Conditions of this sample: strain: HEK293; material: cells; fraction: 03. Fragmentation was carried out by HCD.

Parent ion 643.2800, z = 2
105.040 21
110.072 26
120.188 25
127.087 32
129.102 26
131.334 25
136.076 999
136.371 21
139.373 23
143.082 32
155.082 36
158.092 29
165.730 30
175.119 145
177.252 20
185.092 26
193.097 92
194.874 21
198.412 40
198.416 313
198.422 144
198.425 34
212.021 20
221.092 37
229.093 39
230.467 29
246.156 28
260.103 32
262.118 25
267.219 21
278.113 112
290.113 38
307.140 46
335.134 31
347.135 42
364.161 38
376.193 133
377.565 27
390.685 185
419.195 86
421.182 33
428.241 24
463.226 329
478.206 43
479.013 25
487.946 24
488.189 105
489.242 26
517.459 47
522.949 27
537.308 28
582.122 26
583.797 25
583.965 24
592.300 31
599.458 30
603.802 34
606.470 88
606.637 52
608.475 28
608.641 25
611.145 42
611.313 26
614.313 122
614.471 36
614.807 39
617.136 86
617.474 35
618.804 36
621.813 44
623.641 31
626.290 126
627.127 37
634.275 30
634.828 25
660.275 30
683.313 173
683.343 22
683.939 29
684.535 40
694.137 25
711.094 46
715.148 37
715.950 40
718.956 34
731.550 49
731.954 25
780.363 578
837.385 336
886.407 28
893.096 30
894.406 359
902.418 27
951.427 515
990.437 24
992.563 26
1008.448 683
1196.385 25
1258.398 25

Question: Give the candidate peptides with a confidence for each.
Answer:
1) GGYGGGGPGYSGGSR (confidence 99%)

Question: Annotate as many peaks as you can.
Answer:
int GP-CO	127.09
imm(Y)	136.08
int GP	155.08
y1-NH3	158.09
y1	175.12
int GY-CO	193.10
int GY	221.09
int GGGG	229.09
b3-H2O	260.10
b3	278.11
a4	307.14
b4	335.13
y4	376.19
y8++	390.69
y9++	419.20
y5	463.23
b7-H2O	488.19
y6	626.29
precursor-H2O++	634.28
b9	660.28
y7	683.31
y8	780.36
y9	837.39
y10	894.41
y11	951.43
y12-H2O	990.44
y12	1008.45